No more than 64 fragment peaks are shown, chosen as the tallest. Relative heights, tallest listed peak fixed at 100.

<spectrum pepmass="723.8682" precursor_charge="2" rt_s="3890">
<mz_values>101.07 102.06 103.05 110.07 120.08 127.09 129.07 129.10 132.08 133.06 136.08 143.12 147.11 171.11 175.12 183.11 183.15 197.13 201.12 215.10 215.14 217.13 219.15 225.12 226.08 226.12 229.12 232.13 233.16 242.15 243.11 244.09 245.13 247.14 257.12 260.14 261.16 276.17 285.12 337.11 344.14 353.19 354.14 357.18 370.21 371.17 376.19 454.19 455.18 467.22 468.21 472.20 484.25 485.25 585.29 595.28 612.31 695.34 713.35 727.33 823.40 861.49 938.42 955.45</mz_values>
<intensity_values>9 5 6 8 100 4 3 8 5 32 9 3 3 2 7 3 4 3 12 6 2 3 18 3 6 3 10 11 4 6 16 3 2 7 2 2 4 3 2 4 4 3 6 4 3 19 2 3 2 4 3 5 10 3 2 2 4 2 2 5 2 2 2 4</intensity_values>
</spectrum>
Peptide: NQQLQDLDLFVN [50%] or NQQLQDLDIFVN [50%]
I/L variants: identical fragment masses.
Observed mass: 1445.722 Da
Marked peaks (best match): 101.07 [imm Q], 120.08 [imm F], 133.06 [y1+], 201.12 [int(DL-CO)], 215.10 [y2-NH3+], 219.15 [int(FV-CO)], 226.08 [b2-NH3+], 229.12 [int(DL)], 232.13 [y2+], 233.16 [int(LF-CO)], 242.15 [int(QL)], 243.11 [b2+], 244.09 [int(QD)], 247.14 [int(FV)], 257.12 [int(QQ)], 261.16 [int(LF)], 344.14 [int(DLD)], 354.14 [b3-NH3+], 357.18 [int(LQD)], 370.21 [int(QQL)], 371.17 [b3+], 376.19 [int(DLF)], 467.22 [b4-NH3+], 472.20 [int(QDLD)], 484.25 [b4+], 595.28 [b5-NH3+], 612.31 [b5+], 727.33 [b6+], 823.40 [b7-NH3+], 938.42 [b8-NH3+], 955.45 [b8+]

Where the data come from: Enzyme used for proteolysis: trypsin. Note that fragmentation was by HCD.